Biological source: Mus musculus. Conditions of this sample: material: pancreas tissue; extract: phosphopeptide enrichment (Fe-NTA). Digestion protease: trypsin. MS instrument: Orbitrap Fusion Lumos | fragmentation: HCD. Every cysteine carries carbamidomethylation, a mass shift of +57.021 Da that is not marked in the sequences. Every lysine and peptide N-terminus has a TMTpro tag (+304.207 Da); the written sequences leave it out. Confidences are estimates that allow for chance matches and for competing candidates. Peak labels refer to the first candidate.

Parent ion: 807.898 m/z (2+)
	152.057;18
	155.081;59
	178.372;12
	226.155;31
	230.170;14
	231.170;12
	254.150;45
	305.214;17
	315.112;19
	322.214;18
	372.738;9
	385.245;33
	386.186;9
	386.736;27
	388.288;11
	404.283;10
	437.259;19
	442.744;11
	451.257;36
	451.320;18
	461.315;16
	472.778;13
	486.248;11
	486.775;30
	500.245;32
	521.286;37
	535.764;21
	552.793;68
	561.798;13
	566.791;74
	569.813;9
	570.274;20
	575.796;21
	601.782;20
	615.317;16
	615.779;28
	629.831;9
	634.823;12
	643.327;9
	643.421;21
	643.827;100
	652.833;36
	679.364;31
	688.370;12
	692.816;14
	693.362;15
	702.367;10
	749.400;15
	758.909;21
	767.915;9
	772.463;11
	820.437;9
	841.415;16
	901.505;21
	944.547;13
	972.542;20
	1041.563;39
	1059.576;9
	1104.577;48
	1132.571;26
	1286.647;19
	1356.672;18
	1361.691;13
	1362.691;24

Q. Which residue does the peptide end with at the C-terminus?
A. Leucine or isoleucine, symbol L/I.

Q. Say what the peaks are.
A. 231.170 (y2 +VL), 385.245 (y4 +PG), 461.315 (b1 +R), 500.245 (b5^2), 535.764 (b6^2 +A), 615.779 (b7^2 +C), 692.816 (b9^2 +PG), 643.421 (b3-H3PO4), 772.463 (b4-H3PO4), 901.505 (b5-H3PO4), 451.257 (b5-H3PO4^2), 972.542 (b6-H3PO4), 486.775 (b6-H3PO4^2), 1132.571 (b7-H3PO4), 566.791 (b7-H3PO4^2), 615.317 (b8-H3PO4^2), 1286.647 (b9-H3PO4), 643.827 (b9-H3PO4^2), 693.362 (b10-H3PO4^2), 758.909 (precursor-H3PO4^2), 254.150 (PGV internal), 315.112 (CPG internal), 305.214 (intact tag)

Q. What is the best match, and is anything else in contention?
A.
1. RLS(ph)EEACPGVL (99%)

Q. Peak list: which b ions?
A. b1, b5, b6, b7 and b9.

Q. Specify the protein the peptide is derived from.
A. A-kinase anchor protein 1, mitochondrial (Akap1, O08715), residues 53 to 63.

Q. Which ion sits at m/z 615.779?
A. Ion: b7^2. m/z: 615.779. Corresponds to the first 7 residues (RLSEEAC), charge 2+.

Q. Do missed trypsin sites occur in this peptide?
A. Count: 1. Location: after R1.